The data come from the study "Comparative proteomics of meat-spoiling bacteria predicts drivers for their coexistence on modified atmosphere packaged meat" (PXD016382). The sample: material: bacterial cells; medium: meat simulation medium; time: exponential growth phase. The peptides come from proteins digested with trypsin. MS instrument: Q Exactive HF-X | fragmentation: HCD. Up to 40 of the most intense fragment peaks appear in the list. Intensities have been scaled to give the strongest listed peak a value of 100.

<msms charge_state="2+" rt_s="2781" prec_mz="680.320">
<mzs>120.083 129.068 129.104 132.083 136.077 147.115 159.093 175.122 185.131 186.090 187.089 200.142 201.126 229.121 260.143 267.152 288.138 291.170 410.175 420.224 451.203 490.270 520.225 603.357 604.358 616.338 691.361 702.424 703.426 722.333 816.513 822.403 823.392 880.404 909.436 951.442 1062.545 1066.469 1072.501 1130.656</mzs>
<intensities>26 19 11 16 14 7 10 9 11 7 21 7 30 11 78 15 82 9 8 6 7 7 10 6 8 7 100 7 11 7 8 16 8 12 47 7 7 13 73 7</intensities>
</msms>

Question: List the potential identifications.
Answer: TWYSMPAYANR
Assignment confidence: 99%
Also possible: nothing close

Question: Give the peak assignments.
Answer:
mz,ion
691.361,y6
288.138,b2
260.143,a2
1072.501,y9
909.436,y8
822.403,y7
136.077,imm Y
159.093,imm W
520.225,b4-H2O
175.122,y1
451.203,b3
186.090,internal AN
Apparently also in the isolation window: FFDAGTSGGMSGAR (2+), giving b3 410.175, y8 722.333, y10 880.404, y11 951.442, y12 1066.469